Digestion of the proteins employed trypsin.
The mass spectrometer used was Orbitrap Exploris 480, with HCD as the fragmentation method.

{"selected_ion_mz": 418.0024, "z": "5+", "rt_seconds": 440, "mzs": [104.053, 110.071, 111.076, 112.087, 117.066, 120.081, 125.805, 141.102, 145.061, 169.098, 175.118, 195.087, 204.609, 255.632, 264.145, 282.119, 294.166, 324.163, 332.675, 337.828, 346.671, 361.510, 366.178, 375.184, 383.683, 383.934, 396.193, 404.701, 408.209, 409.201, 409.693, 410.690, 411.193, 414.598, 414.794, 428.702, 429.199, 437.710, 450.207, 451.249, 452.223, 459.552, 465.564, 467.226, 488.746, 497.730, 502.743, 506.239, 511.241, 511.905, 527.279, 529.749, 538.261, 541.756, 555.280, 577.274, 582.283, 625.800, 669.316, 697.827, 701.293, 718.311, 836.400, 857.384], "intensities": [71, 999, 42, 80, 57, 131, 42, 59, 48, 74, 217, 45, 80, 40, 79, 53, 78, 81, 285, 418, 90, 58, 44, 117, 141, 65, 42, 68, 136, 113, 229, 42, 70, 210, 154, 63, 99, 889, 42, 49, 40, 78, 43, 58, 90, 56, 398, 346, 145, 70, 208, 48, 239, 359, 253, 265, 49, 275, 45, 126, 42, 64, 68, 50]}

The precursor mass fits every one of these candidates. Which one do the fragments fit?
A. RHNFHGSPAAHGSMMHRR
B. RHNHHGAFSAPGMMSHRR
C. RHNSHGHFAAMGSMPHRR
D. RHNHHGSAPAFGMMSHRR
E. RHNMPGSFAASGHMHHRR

Choose A, RHNFHGSPAAHGSMMHRR. Series b and y, matched ions: 23 for A, 7 for B, 4 for C, 8 for D and 4 for E.

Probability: 99%
Annotated peaks:
immonium H: 110.071
y7²⁺: 437.710
y8³⁺: 337.828
b9²⁺: 502.743
y9²⁺: 541.756
y8²⁺: 506.239
y11²⁺: 625.800
y10²⁺: 577.274
b4: 555.280
b10²⁺: 538.261
b7-H2O²⁺: 409.693
y1: 175.118
prec-NH3⁵⁺: 414.598
a4: 527.279
y14³⁺: 511.241
b3: 408.209
immonium F: 120.081
y13²⁺: 697.827
b6²⁺: 375.184
y6²⁺: 409.201
y7-NH3²⁺: 429.199
b5²⁺: 346.671
immonium R-NH3: 112.087
b3²⁺: 204.609
b2: 294.166
int. PA: 169.098
immonium M: 104.053
b7: 836.400
y7-H2O²⁺: 428.702
int. PA-CO: 141.102
y9³⁺: 361.510
b8²⁺: 467.226
int. GS-CO: 117.066
y8-NH3²⁺: 497.730
int. HGS: 282.119
y7-NH3: 857.384
y3-NH3: 451.249
y4-NH3: 582.283
int. GS: 145.061
b10-NH3²⁺: 529.749
y12²⁺: 669.316
int. HG: 195.087
b6-H2O²⁺: 366.178
y13³⁺: 465.564
immonium H 13C: 111.076